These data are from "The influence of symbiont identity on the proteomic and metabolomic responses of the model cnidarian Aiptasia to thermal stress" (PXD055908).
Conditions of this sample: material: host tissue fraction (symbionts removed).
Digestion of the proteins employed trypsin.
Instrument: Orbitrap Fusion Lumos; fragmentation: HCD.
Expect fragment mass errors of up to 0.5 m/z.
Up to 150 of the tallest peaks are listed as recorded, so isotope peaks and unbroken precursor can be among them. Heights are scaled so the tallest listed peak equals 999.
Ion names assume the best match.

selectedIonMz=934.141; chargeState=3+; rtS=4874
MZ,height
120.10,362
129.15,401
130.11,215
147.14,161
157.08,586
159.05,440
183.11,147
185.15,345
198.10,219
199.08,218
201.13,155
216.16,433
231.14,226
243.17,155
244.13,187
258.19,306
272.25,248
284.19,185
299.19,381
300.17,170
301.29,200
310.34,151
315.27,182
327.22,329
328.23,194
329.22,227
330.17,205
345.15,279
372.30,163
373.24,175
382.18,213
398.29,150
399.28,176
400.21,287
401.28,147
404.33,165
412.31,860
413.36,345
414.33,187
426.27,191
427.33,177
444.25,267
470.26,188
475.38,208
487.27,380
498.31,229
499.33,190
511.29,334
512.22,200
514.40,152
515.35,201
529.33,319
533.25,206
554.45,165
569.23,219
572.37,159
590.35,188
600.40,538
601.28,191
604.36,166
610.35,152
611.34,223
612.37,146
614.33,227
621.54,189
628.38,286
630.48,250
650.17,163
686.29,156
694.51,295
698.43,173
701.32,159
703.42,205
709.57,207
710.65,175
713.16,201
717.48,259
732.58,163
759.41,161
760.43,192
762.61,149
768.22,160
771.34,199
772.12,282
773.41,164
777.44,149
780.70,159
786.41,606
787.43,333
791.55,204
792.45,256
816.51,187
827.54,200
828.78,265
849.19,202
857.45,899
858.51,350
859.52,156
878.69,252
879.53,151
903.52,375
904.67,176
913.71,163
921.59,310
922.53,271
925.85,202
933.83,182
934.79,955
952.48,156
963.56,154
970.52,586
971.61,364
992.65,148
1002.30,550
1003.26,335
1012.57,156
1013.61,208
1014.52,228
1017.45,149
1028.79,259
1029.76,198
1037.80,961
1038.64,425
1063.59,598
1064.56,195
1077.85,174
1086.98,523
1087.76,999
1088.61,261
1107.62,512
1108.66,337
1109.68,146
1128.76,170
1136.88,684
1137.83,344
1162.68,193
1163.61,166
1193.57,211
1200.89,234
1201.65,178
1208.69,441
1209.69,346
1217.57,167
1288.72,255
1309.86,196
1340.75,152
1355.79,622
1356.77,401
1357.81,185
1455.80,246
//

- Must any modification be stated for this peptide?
  Affirmative: carbamidomethylation on C9.

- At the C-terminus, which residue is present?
  R, that is, arginine.

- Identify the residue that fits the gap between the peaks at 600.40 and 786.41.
  With a residue mass of 186.08, tryptophan (W) matches the gap of 186.01.

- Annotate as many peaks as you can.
    120.10 Imm-F
  157.08 y1-H2O+ or a2+
  159.05 Imm-W
  185.15 b2+
  272.25 y2+
  299.19 b3+
  373.24 y3+
  382.18 b4-H2O+
  400.21 b4+
  470.26 y4-NH3+
  487.27 y4+
  511.29 b5-H2O+
  529.33 b5+
  600.40 y5+
  601.28 y5+ 13C
  610.35 b6-H2O+
  611.34 b6-NH3+
  628.38 b6+
  630.48 b12++
  771.34 y13++
  786.41 y6+
  787.43 y6+ 13C
  857.45 y7+
  858.51 y7+ 13C
  878.69 y15++
  970.52 y8+
  971.61 y8+ 13C
  1002.30 y17++
  1037.80 y18++
  1086.98 y19++
  1107.62 y9+
  1108.66 y9+ 13C
  1136.88 y20++
  1208.69 y10+
  1209.69 y10+ 13C
  1355.79 y11+
  1356.77 y11+ 13C

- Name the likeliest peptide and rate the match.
  AINTEVVAC(cam)SVDSVFTHLAWINTPR
Match confidence: 99%